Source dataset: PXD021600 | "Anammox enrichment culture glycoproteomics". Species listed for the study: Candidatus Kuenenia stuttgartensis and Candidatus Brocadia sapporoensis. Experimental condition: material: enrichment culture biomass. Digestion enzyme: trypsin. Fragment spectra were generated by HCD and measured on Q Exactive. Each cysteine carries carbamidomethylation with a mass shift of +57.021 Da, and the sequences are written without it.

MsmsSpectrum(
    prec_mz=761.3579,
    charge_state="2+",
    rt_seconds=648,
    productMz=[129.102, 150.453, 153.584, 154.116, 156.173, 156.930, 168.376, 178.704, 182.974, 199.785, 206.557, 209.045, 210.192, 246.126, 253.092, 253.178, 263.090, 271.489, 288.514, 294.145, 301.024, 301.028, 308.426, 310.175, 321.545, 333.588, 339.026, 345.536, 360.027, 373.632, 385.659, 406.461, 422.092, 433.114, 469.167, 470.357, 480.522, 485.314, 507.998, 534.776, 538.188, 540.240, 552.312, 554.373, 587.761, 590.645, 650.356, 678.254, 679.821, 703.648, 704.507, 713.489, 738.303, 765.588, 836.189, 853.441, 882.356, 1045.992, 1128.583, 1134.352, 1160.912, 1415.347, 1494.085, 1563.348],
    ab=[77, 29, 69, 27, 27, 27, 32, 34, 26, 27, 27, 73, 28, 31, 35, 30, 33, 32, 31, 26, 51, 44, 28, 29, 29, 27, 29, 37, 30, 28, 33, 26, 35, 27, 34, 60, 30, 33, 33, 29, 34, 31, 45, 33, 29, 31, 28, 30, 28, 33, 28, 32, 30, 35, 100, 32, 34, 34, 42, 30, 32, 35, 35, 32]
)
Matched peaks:
* 310.175 = y2
* 552.312 = y4
* 853.441 = y7
* 469.167 = b4
* 129.102 = y1-H2O
* 538.188 = b5-H2O
* 738.303 = b7-H2O
Possible peptides:
  ESHDSISVDKNYK, 0.90
Modified residues: none | Calculated mass: 1520.7107 Da | Matched intensity: 12% | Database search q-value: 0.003 | Protein: Small soluble cyt c (naxL, Q1Q7P4) | Taxon: Kuenenia stuttgartiensis | Observed mass: 1520.701 Da | Order not fixed by the main ion series: E1-D4, S5-I6, S7-D9, K10-N11, Y12-K13